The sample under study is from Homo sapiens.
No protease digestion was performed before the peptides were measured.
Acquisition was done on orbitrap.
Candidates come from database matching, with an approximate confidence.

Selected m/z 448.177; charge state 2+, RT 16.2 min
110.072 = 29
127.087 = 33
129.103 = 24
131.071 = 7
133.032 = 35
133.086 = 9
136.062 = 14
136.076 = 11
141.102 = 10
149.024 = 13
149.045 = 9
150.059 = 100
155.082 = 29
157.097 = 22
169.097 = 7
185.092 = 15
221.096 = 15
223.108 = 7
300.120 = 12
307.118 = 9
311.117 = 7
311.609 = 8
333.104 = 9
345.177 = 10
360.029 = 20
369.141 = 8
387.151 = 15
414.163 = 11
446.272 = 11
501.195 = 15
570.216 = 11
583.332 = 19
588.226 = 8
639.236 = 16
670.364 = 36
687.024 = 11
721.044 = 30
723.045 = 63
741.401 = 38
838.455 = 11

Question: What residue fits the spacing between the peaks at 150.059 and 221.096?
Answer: The separation is 71.037, consistent with alanine (A) at residue mass 71.037.

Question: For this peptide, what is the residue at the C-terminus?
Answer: M, that is, methionine.

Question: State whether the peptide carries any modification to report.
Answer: No reportable modification.

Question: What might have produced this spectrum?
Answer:
* SPSDNSSAM | 99%

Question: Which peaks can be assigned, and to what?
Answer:
m/z 150.059: y1
m/z 157.097: a2
m/z 185.092: b2
m/z 221.096: y2
m/z 300.120: int(PSD)
m/z 369.141: b4-18
m/z 387.151: b4
m/z 414.163: int(PSDN)
m/z 501.195: b5
m/z 570.216: b6-18
m/z 588.226: b6
Another precursor seems to contribute: GPASHSRAL [z=2] - b2 155.082, y4 446.272, y5 583.332, y6 670.364, y7 741.401, y8 838.455